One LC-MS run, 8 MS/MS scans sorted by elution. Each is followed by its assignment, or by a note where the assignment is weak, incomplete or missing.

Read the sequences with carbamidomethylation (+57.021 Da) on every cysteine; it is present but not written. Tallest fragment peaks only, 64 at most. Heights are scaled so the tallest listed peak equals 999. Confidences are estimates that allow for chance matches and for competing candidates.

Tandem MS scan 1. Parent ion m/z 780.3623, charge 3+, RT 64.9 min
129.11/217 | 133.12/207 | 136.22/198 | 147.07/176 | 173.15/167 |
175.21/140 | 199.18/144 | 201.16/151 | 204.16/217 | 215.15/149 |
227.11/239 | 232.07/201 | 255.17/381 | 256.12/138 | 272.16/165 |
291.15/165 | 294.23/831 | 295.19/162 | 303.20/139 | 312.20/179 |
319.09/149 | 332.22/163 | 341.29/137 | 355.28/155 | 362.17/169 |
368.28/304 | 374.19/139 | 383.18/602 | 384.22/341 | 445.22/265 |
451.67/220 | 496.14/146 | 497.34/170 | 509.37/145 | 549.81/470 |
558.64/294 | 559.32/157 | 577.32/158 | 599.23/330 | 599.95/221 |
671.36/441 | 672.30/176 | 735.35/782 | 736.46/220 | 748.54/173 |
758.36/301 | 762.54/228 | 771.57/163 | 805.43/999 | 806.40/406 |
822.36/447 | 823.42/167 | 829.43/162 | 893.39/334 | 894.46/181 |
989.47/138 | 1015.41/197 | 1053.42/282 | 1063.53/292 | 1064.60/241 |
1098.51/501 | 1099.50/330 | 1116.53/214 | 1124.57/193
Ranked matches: {"YPTQSPMPLTVACASPEM[Oxidation]ASGK": 0.99}
Modifications: oxidation on M18 | Formula: C99H159N25O34S3 | Precursor mass error: +0.3 ppm | Explained intensity: 46% | Precursor neutral mass: 2338.065 Da
Peak annotations:
805.43 b7
735.35 y7
1098.51 b10-H2O
822.36 y8
806.40 b7 13C
255.17 y5(2+)
893.39 y9
599.23 b11-H2O(2+)
1099.50 b10-H2O 13C
368.28 y7(2+)
1053.42 y10
736.46 y7 13C
204.16 y2
129.11 y1-H2O
1116.53 b10
1015.41 b9
1124.57 y11
894.46 y9 13C
147.07 y1
362.17 y4 or b3
823.42 y8 13C
291.15 y3
577.32 b5
509.37 y5
989.47 y19(2+) or b18(2+)

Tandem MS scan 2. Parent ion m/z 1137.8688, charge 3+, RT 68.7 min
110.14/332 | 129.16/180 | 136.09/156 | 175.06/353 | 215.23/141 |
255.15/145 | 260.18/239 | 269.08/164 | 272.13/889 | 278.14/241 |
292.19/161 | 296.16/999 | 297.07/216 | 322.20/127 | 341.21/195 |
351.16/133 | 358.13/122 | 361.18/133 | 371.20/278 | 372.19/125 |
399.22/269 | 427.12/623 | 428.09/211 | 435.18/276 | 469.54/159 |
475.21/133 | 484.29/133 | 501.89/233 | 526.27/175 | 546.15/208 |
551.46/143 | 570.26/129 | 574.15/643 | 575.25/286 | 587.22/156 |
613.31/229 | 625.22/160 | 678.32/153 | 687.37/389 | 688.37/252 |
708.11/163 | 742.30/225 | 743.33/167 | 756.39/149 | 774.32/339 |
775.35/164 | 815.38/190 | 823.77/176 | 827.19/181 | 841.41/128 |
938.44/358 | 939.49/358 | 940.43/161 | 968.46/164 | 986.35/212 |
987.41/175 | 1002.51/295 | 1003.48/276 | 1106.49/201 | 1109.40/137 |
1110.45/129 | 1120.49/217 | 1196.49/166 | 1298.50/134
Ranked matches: {"ASHMFLSPDKDGQMTIYQTSGNPYGHIIM[Oxidation]R": 0.99}
Modifications: oxidation on M29 | Formula: C148H227N41O46S3 | Precursor mass error: -0.0 ppm | Explained intensity: 48% | Precursor neutral mass: 3410.585 Da
Peak annotations:
296.16 b3
574.15 b5
427.12 b4
687.37 b6
175.06 y1
774.32 b7
110.14 imm. H
1002.51 y8
575.25 b5 13C
435.18 y3
278.14 b3-H2O
501.89 y8(2+)
742.30 y6
1120.49 b20(2+)
986.35 b9
428.09 b4 13C
546.15 a5
823.77 b15(2+)
1196.49 b22-H2O(2+)
968.46 b9-H2O
775.35 b7 13C
136.09 imm. Y
587.22 y10(2+) or b16(3+)
756.39 b7-H2O
322.20 y2

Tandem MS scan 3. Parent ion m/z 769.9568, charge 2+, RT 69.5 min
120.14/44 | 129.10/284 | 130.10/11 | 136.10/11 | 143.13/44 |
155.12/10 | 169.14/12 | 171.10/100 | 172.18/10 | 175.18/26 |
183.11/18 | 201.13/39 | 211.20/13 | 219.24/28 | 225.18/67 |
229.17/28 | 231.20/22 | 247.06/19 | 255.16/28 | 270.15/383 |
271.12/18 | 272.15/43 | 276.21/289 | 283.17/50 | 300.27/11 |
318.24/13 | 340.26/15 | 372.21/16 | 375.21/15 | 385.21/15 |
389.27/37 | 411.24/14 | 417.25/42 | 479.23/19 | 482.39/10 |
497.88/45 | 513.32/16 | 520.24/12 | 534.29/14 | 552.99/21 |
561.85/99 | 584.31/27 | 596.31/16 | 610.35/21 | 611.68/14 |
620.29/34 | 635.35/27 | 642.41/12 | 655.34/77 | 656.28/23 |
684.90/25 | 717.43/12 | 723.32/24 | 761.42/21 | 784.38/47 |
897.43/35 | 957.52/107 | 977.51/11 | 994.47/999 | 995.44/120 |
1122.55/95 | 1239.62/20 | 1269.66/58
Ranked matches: {"GLVFKPLEAAQLPR": 0.99}
Modifications: none | Formula: C72H119N19O18 | Precursor mass error: +0.6 ppm | Explained intensity: 64% | Precursor neutral mass: 1537.899 Da
Peak annotations:
994.47 y9
270.15 b3
995.44 y9 13C
171.10 b2
561.85 y10(2+)
1122.55 y10
655.34 y6
1269.66 y11
784.38 y7
497.88 y9(2+)
120.14 imm. F
143.13 a2
272.15 y2
417.25 b4
389.27 a4
897.43 y8
255.16 y2-NH3
635.35 y11(2+)
584.31 y5
175.18 y1
684.90 y12(2+)
656.28 y6 13C
1239.62 a12
385.21 y3

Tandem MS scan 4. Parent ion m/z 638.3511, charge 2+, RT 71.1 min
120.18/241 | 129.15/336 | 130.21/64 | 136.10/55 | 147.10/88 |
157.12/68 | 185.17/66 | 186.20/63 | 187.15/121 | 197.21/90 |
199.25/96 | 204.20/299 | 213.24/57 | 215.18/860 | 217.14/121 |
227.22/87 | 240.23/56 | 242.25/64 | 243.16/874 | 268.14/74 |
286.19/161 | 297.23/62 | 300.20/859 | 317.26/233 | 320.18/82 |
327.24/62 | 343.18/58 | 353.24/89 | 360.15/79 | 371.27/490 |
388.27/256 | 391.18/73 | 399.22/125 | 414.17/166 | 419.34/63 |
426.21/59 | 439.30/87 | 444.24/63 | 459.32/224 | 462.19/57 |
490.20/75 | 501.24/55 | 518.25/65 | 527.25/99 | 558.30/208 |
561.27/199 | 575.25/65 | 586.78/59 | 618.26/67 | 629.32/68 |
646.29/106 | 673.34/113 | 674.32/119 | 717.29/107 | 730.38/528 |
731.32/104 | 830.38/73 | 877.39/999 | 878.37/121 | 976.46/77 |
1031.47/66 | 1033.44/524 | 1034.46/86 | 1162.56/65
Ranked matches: {"LEGVFGDVAAIGK": 0.99}
Modifications: none | Formula: C58H94N14O18 | Precursor mass error: +0.5 ppm | Explained intensity: 73% | Precursor neutral mass: 1274.688 Da
Peak annotations:
877.39 y9
243.16 b2
215.18 a2
300.20 b3
730.38 y8
1033.44 y11
371.27 a4 or y4-NH3
129.15 y1-H2O
204.20 y2
388.27 y4
120.18 imm. F
317.26 y3
459.32 y5
558.30 y6
399.22 b4
187.15 y2-NH3
878.37 y9 13C
673.34 y7
731.32 y8 13C
147.10 y1
439.30 y9(2+)
1034.46 y11 13C
976.46 y10
629.32 precursor-H2O(2+)
575.25 a6
1162.56 y12
518.25 a5

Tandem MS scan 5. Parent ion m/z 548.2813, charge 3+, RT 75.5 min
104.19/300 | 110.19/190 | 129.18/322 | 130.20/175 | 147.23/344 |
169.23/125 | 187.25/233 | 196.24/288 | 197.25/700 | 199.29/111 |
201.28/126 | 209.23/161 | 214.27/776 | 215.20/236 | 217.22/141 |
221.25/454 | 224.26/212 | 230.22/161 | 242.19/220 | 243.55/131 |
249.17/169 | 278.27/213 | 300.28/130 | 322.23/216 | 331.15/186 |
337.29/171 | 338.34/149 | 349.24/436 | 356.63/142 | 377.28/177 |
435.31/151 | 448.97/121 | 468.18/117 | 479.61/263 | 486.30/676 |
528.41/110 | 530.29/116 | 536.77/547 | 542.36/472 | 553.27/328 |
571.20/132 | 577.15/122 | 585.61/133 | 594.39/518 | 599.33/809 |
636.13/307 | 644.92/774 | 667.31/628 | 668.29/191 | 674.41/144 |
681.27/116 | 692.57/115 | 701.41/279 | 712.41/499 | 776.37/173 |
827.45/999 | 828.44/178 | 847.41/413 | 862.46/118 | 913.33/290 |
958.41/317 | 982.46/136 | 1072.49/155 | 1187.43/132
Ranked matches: {"QILTDNMDILHAMK": 0.99}
Modifications: none | Formula: C70H119N19O22S2 | Precursor mass error: +0.1 ppm | Explained intensity: 62% | Precursor neutral mass: 1641.822 Da
Peak annotations:
827.45 y7
599.33 y5
214.27 a2
644.92 y11(2+)
486.30 y4
667.31 b6-H2O
536.77 y9(2+)
594.39 y10(2+)
712.41 y6
542.36 precursor-H2O(3+)
349.24 y3
147.23 y1
553.27 b5-H2O
129.18 y1-H2O
958.41 y8
104.19 imm. M
701.41 y12(2+)
479.61 y8(2+)
242.19 b2
278.27 y2
110.19 imm. H
331.15 y3-H2O
828.44 y7 13C
337.29 b3-H2O
1072.49 y9
674.41 b12-H2O(2+)
1187.43 y10
300.28 y5(2+)
468.18 y12(3+) or y4-H2O

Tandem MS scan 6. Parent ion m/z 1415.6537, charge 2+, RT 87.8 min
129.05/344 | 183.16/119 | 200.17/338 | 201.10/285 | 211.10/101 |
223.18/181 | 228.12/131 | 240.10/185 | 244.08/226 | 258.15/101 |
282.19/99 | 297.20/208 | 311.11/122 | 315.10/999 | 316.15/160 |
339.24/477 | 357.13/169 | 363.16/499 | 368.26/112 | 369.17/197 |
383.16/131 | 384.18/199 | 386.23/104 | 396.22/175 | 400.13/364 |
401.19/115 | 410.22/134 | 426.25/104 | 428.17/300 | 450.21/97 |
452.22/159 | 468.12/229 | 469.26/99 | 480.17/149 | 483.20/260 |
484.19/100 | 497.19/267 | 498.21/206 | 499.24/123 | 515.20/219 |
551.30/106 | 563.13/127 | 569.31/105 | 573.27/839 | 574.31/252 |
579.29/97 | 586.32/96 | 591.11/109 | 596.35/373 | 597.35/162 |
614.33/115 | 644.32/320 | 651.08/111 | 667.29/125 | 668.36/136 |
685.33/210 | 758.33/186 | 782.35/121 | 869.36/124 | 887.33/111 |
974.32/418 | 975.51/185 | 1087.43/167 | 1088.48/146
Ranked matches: {"AENISVAQYCQMANYLSENAPLKES": 0.98}
Modifications: only the fixed ones | Formula: C120H188N32O43S2 | Precursor mass error: -0.7 ppm | Explained intensity: 50% | Precursor neutral mass: 2829.293 Da
Peak annotations:
315.10 b3
573.27 y5
363.16 y3
974.32 y9
596.35 b6-H2O
644.32 y6
428.17 b4
201.10 b2
497.19 b5-H2O
574.31 y5 13C
515.20 b5
685.33 b7
758.33 y7
975.51 y9 13C
1087.43 y10
597.35 b6-H2O 13C
1088.48 y10 13C
668.36 b7-NH3
410.22 b4-H2O
667.29 b7-H2O
869.36 y8-H2O
614.33 b6
887.33 y8
586.32 a6

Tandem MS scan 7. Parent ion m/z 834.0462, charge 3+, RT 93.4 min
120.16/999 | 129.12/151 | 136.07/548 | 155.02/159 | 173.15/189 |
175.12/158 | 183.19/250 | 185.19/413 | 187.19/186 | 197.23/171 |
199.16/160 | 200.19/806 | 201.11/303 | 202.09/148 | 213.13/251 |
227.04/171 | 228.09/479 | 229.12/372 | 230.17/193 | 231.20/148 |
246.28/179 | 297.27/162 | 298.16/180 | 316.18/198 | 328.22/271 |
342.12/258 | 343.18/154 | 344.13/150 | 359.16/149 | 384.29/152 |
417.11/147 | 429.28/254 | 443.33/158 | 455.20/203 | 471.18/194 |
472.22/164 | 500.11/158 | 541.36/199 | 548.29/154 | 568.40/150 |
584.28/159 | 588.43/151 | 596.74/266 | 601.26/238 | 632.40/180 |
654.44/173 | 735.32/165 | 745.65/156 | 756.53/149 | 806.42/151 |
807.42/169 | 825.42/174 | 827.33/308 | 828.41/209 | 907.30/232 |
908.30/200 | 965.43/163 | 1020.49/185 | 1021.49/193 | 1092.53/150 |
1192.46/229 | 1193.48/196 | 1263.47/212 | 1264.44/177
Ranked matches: {"NLSVEHFYSDAFTASNNIEDNL": 0.90}
Modifications: none | Formula: C109H158N28O40 | Precursor mass error: -0.9 ppm | Explained intensity: 34% | Precursor neutral mass: 2499.117 Da
Peak annotations:
120.16 imm. F
200.19 a2
136.07 imm. Y
228.09 b2
827.33 b7
596.74 b10(2+)
1192.46 b10
1263.47 b11
828.41 b7 13C
632.40 b11(2+)
298.16 b3-NH3
246.28 y2
1264.44 b11 13C
756.53 b13(2+)

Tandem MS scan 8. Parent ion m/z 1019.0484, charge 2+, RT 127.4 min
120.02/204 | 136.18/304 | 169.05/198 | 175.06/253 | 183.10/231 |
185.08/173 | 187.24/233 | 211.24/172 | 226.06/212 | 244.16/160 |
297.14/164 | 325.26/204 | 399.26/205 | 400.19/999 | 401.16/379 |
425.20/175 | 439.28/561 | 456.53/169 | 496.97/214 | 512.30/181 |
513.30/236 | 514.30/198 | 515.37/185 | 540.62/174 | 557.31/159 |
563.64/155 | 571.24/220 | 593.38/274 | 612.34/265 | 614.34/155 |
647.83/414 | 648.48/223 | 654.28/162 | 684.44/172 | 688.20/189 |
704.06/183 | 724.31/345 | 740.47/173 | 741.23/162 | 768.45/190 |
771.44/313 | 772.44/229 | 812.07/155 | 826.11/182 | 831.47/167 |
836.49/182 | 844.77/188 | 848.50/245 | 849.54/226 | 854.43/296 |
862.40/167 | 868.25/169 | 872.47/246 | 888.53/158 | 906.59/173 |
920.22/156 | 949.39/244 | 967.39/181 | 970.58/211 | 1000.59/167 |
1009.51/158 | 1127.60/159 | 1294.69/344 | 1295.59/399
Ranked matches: {"IDGAVALIM[Oxidation]AVGRAMLYEK": 0.50, "none of these": 0.50}
Precursor neutral mass: 2036.082 Da
Peak annotations:
439.28 y3
136.18 imm. Y
612.34 a7
949.39 y8-H2O
967.39 y8
211.24 b2-H2O
1127.60 b12

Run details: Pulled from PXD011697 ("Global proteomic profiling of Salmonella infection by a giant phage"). The sample analysed here came from Salmonella phage SPN3US. Conditions of this sample: material: cells; medium: M9CA medium with glucose. The protease used was trypsin. Run on Orbitrap Fusion Lumos. Fragment m/z values are accurate only to about 0.5.